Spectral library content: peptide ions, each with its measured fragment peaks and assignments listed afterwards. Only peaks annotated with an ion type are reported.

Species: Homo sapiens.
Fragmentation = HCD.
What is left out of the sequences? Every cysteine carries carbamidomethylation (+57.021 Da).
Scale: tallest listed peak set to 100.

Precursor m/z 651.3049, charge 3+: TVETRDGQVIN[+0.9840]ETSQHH
(986.49, 32) <b(9)+>
(887.42, 45) <b(8)+>
(876.40, 43) <y(15)++>
(853.34, 49) <y(7)+>
(508.23, 14) <y(4)+>
(444.22, 10) <b(8)++>
(293.13, 12) <y(2)+>
(201.12, 36) <b(2)+>
(173.13, 100) <a(2)+>
(156.08, 11) <y(1)+>
(110.07, 15) <imm(H)>
(101.07, 8) <imm(Q)>
Probability correct: 98%

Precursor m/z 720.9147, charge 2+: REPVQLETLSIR
(1284.72, 16) <y(11)+>
(1266.71, 21) <b(11)+>
(1238.71, 9) <a(11)+>
(1155.68, 44) <y(10)+>
(1153.63, 9) <b(10)+>
(1135.61, 7) <b(10)-H2O+>
(1066.59, 10) <b(9)+>
(959.56, 4) <y(8)+>
(953.51, 6) <b(8)+>
(852.46, 34) <b(7)+>
(831.50, 5) <y(7)+>
(723.41, 5) <b(6)+>
(718.42, 5) <y(6)+>
(712.40, 100) <p-NH3++>
(711.91, 28) <p-H2O++>
(610.33, 8) <b(5)+>
(589.37, 42) <y(5)+>
(568.31, 6) <b(10)-H2O++>
(482.27, 5) <b(4)+>
(358.21, 9) <y(3)-NH3+>
(288.20, 6) <y(2)+>
(286.15, 41) <b(2)+>
(271.18, 7) <y(2)-NH3+>
(269.13, 11) <b(2)-NH3+>
(175.12, 45) <y(1)+>
(158.09, 6) <y(1)-NH3+>
(157.11, 17) <y(1)-H2O+>
(112.09, 5) <imm(R-NH3)>
Probability correct: 99%